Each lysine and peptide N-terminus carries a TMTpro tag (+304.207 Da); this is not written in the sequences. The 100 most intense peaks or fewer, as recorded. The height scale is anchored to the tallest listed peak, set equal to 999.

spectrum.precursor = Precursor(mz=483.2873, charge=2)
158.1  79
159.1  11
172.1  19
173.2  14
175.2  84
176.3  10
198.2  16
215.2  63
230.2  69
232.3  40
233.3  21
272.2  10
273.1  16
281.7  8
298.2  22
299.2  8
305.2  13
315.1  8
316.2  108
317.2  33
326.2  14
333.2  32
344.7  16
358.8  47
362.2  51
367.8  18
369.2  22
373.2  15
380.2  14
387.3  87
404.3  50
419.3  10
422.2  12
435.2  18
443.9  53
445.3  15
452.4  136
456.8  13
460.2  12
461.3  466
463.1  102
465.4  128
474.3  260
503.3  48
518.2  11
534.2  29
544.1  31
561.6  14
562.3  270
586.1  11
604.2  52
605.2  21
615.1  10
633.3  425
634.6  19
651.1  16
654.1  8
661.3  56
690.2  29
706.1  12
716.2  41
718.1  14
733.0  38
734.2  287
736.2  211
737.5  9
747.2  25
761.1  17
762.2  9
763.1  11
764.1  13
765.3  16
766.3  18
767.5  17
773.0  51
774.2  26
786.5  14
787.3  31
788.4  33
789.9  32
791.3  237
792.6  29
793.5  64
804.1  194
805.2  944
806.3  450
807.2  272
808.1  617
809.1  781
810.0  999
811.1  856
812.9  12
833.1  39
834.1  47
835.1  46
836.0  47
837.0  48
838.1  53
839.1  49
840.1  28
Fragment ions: 175.2 [y1 +R] | 333.2 [y3 +TG] | 503.3 [y5 +VA] | 604.2 [y6 +T] | 362.2 [b1 +G] | 463.1 [b2 +T] | 562.3 [b3 +V] | 633.3 [b4 +A] | 734.2 [b5 +T] | 791.3 [b6 +G] | 316.2 [y3-NH3] | 544.1 [b3-H2O] | 534.2 [a3] | 474.3 [precursor-H2O^2]
What it could be:
1. GTVATGR 98%
Chemical formula: C34[13C]7H73N11[15N]2O13 | Monoisotopic mass: 964.5626 Da | Backbone bonds with an ion: 6 of 6 | Residues the ladder does not order: none

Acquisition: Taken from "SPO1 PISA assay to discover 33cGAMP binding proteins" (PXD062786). This sample is of Bacillus phage SPO1 origin. Infected lysate plus ligand (200 µM) heated 48–58 °C; soluble fraction reduced, alkylated, precipitated, trypsin/LysC digested, TMTpro 16-plex labelled, pooled, high-pH fractionated (6); Orbitrap Eclipse with FAIMS, 180-min nanoLC, SPS-MS3 quantification. Conditions of this sample: material: phage-infected cell lysate; extract: soluble protein after heat treatment (PISA); multiplexed conditions: buffer control, 3′3′-cGAMP 200 µM, 3′3′-cGG 200 µM; heat gradient 48–58 °C. The protease used was trypsin. MS2 spectra: CID, acquired on Orbitrap Eclipse. Fragment tolerance: 0.5 m/z.